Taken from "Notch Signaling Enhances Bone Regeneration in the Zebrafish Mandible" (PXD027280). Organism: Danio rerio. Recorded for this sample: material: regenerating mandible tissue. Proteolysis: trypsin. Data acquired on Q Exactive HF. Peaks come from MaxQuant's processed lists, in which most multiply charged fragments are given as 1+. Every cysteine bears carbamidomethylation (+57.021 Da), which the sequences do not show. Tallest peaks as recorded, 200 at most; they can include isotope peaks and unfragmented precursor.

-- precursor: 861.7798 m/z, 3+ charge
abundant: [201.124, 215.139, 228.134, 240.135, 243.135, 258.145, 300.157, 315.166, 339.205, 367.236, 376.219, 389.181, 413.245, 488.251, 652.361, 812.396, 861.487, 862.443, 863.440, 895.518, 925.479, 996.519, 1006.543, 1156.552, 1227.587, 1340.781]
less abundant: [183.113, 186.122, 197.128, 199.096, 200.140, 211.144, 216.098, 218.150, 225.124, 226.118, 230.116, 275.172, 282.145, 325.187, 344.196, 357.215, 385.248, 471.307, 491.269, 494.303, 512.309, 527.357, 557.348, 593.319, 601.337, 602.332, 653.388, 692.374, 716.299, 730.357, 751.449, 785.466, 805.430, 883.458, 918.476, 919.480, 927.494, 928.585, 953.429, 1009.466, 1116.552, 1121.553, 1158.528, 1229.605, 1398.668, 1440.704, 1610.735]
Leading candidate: EIGLVGAALAFTGGVACALCYLTQK
Estimated confidence: firm, 99%
PTMs: only the fixed ones
Share of listed intensity explained: 46%
Cleavages seen: 14 of 24
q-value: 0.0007
Protein match: ADP-ribosylation factor-like protein 9 isoform X1 (arl9, A0AC58H6U2)
Taxon: Danio rerio
Assigned peaks: 215.139 (a2), 216.098 (internal-TGG), 225.124 (b2-H2O), 228.134 (internal-VGA), 230.116 (internal-TQ), 243.135 (b2), 258.145 (y2-NH3), 275.172 (y2), 282.145 (b3-H2O), 300.157 (b3), 315.166 (internal-TGGV), 376.219 (y3), 413.245 (b4), 494.303 (b5-H2O), 512.309 (b5), 652.361 (y5), 812.396 (y6), 895.518 (b10), 925.479 (y7), 996.519 (y8), 1156.552 (y9), 1227.587 (y10), 1440.704 (y13)